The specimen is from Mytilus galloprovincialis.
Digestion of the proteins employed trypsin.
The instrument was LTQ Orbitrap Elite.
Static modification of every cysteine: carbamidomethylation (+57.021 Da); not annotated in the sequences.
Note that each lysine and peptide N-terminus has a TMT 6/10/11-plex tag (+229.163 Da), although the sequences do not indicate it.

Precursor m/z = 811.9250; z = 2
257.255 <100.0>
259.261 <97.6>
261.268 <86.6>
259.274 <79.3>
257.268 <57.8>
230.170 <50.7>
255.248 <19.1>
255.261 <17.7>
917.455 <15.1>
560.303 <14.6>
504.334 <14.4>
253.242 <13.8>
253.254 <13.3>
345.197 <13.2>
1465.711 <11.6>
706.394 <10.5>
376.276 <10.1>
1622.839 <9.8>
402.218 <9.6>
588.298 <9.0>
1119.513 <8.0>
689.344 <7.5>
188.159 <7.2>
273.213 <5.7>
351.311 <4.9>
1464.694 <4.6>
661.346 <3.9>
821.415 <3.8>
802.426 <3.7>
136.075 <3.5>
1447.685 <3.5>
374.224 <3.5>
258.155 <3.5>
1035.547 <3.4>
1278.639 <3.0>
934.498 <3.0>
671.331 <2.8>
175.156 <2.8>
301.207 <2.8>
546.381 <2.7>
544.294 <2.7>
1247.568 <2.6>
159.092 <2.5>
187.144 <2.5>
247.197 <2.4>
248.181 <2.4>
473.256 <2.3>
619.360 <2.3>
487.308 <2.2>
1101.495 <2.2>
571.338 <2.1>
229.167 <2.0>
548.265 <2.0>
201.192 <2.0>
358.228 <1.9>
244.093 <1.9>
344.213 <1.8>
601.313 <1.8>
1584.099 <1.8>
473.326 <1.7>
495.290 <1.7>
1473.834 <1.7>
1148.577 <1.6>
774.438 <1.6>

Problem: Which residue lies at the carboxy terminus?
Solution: It is lysine (K).

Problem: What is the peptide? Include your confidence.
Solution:
1) DGWTLDSDQK [99%]

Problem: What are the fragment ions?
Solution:
cleaved tag	230.17
b6	917.46
a3	560.30
y2	504.33
b1	345.20
y4	706.39
y1	376.28
prec	1622.84
b2	402.22
b3	588.30
b8	1119.51
b4	689.34
a4	661.35
y5	821.42
b5	802.43
a2	374.22
y7	1035.55
y9	1278.64
y6	934.50
b4-H2O	671.33
b9	1247.57
immonium W	159.09
y3	619.36
y2-NH3	487.31
b8-H2O	1101.50
a5	774.44

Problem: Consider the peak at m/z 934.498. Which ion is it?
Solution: That's y6 at m/z 934.498, in other words the last 6 residues (LDSDQK), charge 1+.

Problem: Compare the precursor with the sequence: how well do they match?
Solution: Calc. m/z 811.9249, error +0.1 ppm.